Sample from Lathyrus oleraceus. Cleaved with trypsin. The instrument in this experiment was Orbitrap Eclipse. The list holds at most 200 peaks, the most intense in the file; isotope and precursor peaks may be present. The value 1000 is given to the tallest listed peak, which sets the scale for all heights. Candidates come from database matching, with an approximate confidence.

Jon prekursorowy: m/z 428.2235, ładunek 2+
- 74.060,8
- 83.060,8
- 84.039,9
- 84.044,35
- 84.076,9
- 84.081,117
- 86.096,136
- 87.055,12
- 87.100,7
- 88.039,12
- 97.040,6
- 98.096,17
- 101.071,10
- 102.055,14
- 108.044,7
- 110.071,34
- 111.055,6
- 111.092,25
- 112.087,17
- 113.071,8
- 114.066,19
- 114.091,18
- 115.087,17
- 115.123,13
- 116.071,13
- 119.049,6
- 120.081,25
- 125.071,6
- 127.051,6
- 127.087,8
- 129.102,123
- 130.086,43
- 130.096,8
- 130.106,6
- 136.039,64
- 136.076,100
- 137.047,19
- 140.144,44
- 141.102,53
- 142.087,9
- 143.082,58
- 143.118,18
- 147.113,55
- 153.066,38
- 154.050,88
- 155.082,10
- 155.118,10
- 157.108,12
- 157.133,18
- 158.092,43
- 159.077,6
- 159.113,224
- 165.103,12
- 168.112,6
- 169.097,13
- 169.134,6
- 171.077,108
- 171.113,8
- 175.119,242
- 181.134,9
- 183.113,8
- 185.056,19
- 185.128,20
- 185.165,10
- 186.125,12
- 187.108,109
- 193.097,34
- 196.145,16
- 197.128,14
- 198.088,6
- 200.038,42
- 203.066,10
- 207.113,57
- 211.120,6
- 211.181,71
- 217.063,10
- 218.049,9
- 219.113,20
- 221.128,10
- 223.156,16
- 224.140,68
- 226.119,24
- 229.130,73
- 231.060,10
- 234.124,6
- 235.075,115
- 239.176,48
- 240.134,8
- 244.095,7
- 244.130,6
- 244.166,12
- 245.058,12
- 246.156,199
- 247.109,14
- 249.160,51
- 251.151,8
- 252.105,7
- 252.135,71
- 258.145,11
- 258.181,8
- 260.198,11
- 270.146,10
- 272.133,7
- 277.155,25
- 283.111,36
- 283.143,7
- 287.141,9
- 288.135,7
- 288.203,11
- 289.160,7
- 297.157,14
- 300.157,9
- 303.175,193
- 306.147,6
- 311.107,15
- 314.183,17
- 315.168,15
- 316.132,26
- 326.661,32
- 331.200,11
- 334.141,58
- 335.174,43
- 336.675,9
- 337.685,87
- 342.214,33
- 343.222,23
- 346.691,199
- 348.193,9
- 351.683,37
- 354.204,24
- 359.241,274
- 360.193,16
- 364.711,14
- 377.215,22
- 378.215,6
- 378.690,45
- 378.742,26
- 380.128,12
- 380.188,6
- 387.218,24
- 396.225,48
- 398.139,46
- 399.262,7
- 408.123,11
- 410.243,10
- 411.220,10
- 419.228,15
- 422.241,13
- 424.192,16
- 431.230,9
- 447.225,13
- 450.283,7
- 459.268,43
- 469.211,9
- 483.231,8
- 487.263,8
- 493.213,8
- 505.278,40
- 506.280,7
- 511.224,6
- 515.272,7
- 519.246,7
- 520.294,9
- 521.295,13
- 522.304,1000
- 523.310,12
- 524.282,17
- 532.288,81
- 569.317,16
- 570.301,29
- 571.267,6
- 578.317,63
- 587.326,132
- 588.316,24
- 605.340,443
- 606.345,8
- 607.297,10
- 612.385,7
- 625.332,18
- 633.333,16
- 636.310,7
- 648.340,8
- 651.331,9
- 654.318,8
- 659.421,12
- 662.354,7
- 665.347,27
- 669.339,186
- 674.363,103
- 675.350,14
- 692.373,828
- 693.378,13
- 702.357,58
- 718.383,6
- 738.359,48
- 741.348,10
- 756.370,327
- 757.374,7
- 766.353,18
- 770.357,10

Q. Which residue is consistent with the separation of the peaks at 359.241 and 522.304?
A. The interval measures 163.063 and matches tyrosine (Y), residue mass 163.063.

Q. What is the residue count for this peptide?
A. The peptide has 7 residues.

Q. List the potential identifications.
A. VSM[Oxidation]YIAR
Confidence: 99%
Lower-ranked matches: nothing close

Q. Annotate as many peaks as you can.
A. y4 = 522.304, y6-CH4SO = 692.373, y5-CH4SO = 605.340, y6 = 756.370, y3 = 359.241, y1 = 175.119, a2 = 159.113, y2 = 246.156, y6-CH4SO++ = 346.691, y5-CH4SO++ = 303.175, y5 = 669.339, Imm-L/I = 86.096, internal SM[Oxidation] = 235.075, b2 = 187.108, Imm-Y = 136.076, y2-NH3 = 229.130, b3 = 334.141, internal YI-CO = 249.160, precursor-CH4SO++ = 396.225, y6-H2O = 738.359, internal SM[Oxidation]Y = 398.139, y6++ = 378.690, y5++ = 335.174, y1-NH3 = 158.092, y4-NH3 = 505.278, internal M[Oxidation]Y-CO = 283.111, y3-NH3 = 342.214, y5-NH3++ = 326.661, b3-H2O = 316.132, internal YI = 277.155, internal IA = 185.128, internal IA-CO = 157.133, Imm-R-NH3 = 112.087, internal M[Oxidation]YI = 424.192, internal M[Oxidation]Y = 311.107, b2-H2O = 169.097, y6-CH4SO iso1 = 693.378, y1-H2O = 157.108, y4 iso1 = 523.310, internal SM[Oxidation]Y-H2O = 380.128, internal SM[Oxidation]-H2O = 217.063, b3-CH4SO = 270.146, internal YIA = 348.193, y5-CH4SO iso1 = 606.345, Imm-L/I iso1 = 87.100, y6 iso1 = 757.374, y4-NH3 iso1 = 506.280, a3 = 306.147, internal SM[Oxidation]YI = 511.224

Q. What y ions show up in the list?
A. y1, y2, y3, y4, y5 and y6.

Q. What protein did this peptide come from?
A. glutamate synthase (ferredoxin) (KIW84_032656, A0A9D4XTP6, Pisum sativum), residues 1078 to 1084.

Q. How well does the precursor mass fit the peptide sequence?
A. The m/z should be 428.2233 in theory, so the error is +0.5 ppm.

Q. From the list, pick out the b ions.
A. b2 and b3.